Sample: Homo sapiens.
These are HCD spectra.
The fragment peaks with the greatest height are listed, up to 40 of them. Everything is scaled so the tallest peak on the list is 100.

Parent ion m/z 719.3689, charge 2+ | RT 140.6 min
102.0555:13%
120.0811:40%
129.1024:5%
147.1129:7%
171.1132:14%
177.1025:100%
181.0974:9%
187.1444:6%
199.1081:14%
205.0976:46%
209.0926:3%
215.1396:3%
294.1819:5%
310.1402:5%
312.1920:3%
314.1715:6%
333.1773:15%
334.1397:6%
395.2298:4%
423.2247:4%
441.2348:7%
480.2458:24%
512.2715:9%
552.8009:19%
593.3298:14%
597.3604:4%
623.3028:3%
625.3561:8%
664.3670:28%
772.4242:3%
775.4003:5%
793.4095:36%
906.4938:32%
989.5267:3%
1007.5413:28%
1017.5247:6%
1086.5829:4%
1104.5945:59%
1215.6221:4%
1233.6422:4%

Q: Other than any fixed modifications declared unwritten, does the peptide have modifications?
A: Yes, report deamidation on Q13.

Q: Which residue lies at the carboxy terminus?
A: Glutamine, written Q.

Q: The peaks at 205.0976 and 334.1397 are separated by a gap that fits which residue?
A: Between the peaks lies a gap of 129.0421, matching glutamate (E), for which the residue mass is 129.0426.

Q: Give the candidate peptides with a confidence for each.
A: {"GFEPTLEALFGKQ[+0.9840]": "very strong"}

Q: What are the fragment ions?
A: immonium E 102.0555; immonium F 120.0811; int PT-CO 171.1132; a2 177.1025; int PT-H2O 181.0974; int TL-CO 187.1444; int PT 199.1081; b2 205.0976; int TL 215.1396; int PTL-H2O 294.1819; int PTL 312.1920; int LEA 314.1715; y3 333.1773; b3 334.1397; int EPTL 441.2348; y4 480.2458; int PTLEA 512.2715; y10^2 552.8009; y5 593.3298; int PTLEAL 625.3561; y6 664.3670; y7-H2O 775.4003; y7 793.4095; y8 906.4938; y9-H2O 989.5267; y9 1007.5413; y10-H2O 1086.5829; y10 1104.5945; y11-H2O 1215.6221; y11 1233.6422

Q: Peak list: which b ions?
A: b2 and b3.

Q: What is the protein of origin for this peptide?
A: Apolipoprotein B-100 (APOB, P04114), residues 696 to 708.